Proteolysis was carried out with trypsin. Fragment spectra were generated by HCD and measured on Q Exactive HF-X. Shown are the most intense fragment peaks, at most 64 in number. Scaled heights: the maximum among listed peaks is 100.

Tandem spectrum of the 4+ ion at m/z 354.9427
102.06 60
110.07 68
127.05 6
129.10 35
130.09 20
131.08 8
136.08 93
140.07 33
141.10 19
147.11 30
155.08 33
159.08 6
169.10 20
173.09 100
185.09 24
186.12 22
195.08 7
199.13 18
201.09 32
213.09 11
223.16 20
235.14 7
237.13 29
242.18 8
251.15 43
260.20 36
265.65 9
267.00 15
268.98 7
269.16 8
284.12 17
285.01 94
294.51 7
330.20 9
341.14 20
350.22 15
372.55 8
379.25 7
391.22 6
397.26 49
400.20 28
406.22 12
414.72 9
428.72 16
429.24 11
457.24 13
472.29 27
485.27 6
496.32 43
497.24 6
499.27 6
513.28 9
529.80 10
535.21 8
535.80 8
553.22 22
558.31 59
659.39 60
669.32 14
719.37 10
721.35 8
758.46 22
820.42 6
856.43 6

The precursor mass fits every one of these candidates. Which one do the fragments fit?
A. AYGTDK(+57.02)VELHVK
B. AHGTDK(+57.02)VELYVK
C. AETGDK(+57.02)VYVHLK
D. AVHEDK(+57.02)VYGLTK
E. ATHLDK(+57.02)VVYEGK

C, peptide AETGDK(+57.02)VYVHLK.

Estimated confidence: 90%
Fragment ions:
a2 173.09
imm(Y) 136.08
imm(H) 110.07
imm(E) 102.06
y5 659.39
y9^2 558.31
y3 397.26
y4 496.32
HL internal 251.15
y2 260.20
y1-H2O 129.10
b2 201.09
y1 147.11
VH internal 237.13
YVH internal 400.20
y7^2 472.29
y6 758.46
y1-NH3 130.09
b4-H2O 341.14
HL-CO internal 223.16
y3^2 199.13
b3-H2O 284.12
VHL internal 350.22
GDK(+57.02)V internal 457.24
y10^3 406.22
y8^2 529.80
YVHL internal 513.28
y5^2 330.20
y9^3 372.55
TG-CO internal 131.08
y2-H2O 242.18
y3-H2O 379.25
TG internal 159.08